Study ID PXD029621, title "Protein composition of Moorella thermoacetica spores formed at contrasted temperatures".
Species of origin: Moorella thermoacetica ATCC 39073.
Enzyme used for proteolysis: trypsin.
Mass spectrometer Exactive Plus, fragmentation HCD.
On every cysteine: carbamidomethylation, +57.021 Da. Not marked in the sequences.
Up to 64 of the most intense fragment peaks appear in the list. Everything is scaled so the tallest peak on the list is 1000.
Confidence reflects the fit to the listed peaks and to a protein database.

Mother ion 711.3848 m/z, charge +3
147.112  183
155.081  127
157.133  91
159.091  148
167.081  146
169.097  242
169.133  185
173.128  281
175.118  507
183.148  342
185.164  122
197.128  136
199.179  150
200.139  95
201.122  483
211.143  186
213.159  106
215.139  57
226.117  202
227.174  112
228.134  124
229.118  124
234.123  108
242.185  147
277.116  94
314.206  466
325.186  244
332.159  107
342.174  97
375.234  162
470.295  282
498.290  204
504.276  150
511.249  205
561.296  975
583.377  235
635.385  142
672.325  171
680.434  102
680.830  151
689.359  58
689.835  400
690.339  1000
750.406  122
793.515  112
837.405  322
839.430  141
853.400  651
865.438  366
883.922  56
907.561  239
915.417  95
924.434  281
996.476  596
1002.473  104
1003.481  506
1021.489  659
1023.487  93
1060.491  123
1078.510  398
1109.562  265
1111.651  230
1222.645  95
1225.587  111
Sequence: IKLDLPINFGP[Oxidation]AFEGESIR
Assignment confidence: speculative
Also possible: none close
Precursor neutral mass: 2131.133 Da
Assigned peaks: {"690.339": "y6", "561.296": "y5", "1021.489": "y9", "175.118": "y1", "1003.481": "y9-H2O", "201.122": "internal-SI", "1078.510": "y10", "183.148": "internal-LP-CO", "837.405": "y7", "470.295": "b4", "173.128": "internal-SI-CO", "325.186": "internal-PIN", "907.561": "b8", "583.377": "b5", "1111.651": "b10", "511.249": "y9++", "211.143": "internal-LP", "169.133": "b3-H2O++", "672.325": "y6-H2O", "375.234": "y3", "504.276": "y4", "242.185": "b2", "228.134": "internal-IN", "229.118": "internal-LD", "793.515": "b7", "1225.587": "y11", "332.159": "internal-P[Oxidation]AF", "680.434": "b6", "200.139": "internal-IN-CO", "277.116": "internal-FE"}